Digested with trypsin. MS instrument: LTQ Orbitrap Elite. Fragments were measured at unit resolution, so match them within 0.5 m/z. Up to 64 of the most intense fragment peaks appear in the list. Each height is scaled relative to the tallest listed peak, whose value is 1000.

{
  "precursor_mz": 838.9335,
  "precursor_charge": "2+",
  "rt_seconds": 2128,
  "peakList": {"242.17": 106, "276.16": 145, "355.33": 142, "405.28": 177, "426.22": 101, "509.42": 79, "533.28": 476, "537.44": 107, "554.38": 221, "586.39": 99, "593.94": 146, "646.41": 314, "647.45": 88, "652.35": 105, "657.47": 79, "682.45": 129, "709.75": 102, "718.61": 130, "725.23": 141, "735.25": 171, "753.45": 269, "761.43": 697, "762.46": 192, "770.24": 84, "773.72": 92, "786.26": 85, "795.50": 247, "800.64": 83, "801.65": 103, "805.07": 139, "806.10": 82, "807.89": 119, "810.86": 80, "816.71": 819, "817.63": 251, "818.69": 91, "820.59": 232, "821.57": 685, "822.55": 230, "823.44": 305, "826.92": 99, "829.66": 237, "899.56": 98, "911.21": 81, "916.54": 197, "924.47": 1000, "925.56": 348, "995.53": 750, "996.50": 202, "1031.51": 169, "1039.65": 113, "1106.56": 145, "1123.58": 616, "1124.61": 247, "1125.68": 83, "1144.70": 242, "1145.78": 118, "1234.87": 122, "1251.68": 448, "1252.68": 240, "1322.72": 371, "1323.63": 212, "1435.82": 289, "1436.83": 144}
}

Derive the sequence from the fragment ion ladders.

The 2+ precursor at m/z 838.9335 corresponds to a neutral mass of 1675.852 Da.

y-ion series, C-terminus onward, starting at 19.018 (water plus a proton):
y2 276.16: +257.14 = perhaps A + W, or C(+57.02) + P, or E + K/Q, or R + T (order unknown)
y3 405.28: +129.12 = E
y4 533.28: +128.00 = K/Q
y5 646.41: +113.13 = L/I
y6 761.43: +115.02 = D
y7 924.47: +163.04 = Y
y8 995.53: +71.06 = A
y9 1123.58: +128.05 = K/Q
y10 1251.68: +128.10 = K/Q
y11 1322.72: +71.04 = A
y12 1435.82: +113.10 = L/I
Last y -> MH+ (whole peptide): 241.04 = perhaps K/Q + L/I (order unknown)

Take a proton (1.007) as the start and read the b series from the N-terminus:
b2 242.17: +241.16 = perhaps K/Q + L/I (order unknown)
b3 355.33: +113.16 = L/I
b4 426.22: +70.89 = A
b5 554.38: +128.16 = K/Q
b6 682.45: +128.07 = K/Q
b7 753.45: +71.00 = A
b8 916.54: +163.09 = Y
b9 1031.51: +114.97 = D
b10 1144.70: +113.19 = L/I

Sequence with mass gaps: [gap 241.16]LA(K/Q)(K/Q)AYDL(K/Q)E[gap 257.14]. Read L as L or I.

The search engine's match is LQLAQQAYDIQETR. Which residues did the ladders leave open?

The gap of 241.16 is LQ, calculated 241.143.
The gap of 257.14 is TR, calculated 257.149.
The whole peptide comes to 1675.853 Da, against 1675.852 measured.

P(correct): 0.99
Annotated peaks:
ion	m/z
y2+	276.16
y3+	405.28
y4+	533.28
y5+	646.41
y6+	761.43
y7+	924.47
y8+	995.53
y9+	1123.58
y10+	1251.68
y11+	1322.72
y12+	1435.82
y12++	718.61
b2+	242.17
b3+	355.33
b4+	426.22
b5+	554.38
b6+	682.45
b7+	753.45
b8+	916.54
b9+	1031.51
b10+	1144.70
y9-NH3+	1106.56
b5-NH3+	537.44
b8-NH3+	899.56
y5+ iso1	647.45
y6+ iso1	762.46
y7+ iso1	925.56
y8+ iso1	996.50
y9+ iso1	1124.61
b10+ iso1	1145.78
y10+ iso1	1252.68
y11+ iso1	1323.63
y12+ iso1	1436.83